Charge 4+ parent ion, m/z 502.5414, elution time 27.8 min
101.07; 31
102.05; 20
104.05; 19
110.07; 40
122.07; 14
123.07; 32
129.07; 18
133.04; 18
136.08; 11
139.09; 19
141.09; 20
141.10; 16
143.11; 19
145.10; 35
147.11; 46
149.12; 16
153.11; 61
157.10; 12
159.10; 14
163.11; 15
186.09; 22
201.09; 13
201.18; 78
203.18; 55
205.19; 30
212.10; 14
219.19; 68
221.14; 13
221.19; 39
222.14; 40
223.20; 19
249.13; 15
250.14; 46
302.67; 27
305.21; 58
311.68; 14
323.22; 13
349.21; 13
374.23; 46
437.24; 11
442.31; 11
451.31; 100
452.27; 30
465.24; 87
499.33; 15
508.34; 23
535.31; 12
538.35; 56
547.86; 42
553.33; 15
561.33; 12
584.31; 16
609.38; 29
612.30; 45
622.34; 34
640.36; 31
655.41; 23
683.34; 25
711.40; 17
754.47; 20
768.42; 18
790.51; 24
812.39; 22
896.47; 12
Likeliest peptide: [+304.2054]-C[+57.0215]FAETPNK[+304.2054]K[+304.2054]
Match probability: 0.99
Could also be: none
Molecular formula: C68[13C]21H147N22[15N]3O24S
Mass error: -1.1 ppm
Share of listed intensity explained: 26%
Bond coverage: 8 of 8
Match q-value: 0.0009
Residues whose order the peaks leave open: none
Ion assignments: 451.31 (y1); 465.24 (b1); 305.21 (whole tag); 612.30 (b2); 547.86 (y4²⁺); 683.34 (b3); 812.39 (b4); 102.05 (immonium E); 133.04 (immonium C(cam)); 584.31 (a2); 499.33 (y3²⁺); 437.24 (a1); 442.31 (y2²⁺)

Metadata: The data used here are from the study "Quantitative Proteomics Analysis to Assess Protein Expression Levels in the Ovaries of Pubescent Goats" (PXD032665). Sample source (organism): Capra hircus. The sample: strain: Anhui white goat; material: ovary; itraq mix: prepubertal and pubertal ovaries. Protease used: trypsin. Data acquired on Q Exactive HF.